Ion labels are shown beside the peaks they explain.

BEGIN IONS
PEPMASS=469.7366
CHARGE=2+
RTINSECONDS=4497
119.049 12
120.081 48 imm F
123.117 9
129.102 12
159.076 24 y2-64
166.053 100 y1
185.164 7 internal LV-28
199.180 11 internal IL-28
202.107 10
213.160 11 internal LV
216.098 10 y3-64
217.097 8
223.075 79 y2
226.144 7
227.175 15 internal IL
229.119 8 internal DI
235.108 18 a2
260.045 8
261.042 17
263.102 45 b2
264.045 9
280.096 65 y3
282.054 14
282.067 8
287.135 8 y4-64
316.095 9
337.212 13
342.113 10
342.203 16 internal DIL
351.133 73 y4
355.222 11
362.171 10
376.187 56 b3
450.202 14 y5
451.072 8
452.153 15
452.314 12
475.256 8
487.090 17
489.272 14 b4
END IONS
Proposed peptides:
1. FDILVAGGM[+15.9949] - 0.99
Chemical formula: C42H67N9O13S | Calculated monoisotopic mass: 937.4579 Da | Precursor mass error: +0.8 ppm | Explained intensity: 73% | Bonds covered: 7 of 8 | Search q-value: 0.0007 | Protein: eIF5-mimic protein 2 (BZW1, Q7L1Q6) | Location: 71-79 | Measured neutral mass: 937.459 Da | Order taken from the database: F1-D2

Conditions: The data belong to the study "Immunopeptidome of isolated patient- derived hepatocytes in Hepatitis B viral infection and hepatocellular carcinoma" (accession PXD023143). Origin (species): Homo sapiens. Recorded for this sample: extract: HLA-I bound peptides (immunoprecipitation). There was no protease digestion in this experiment. The spectra come from Orbitrap Fusion Lumos, and fragmentation was by HCD.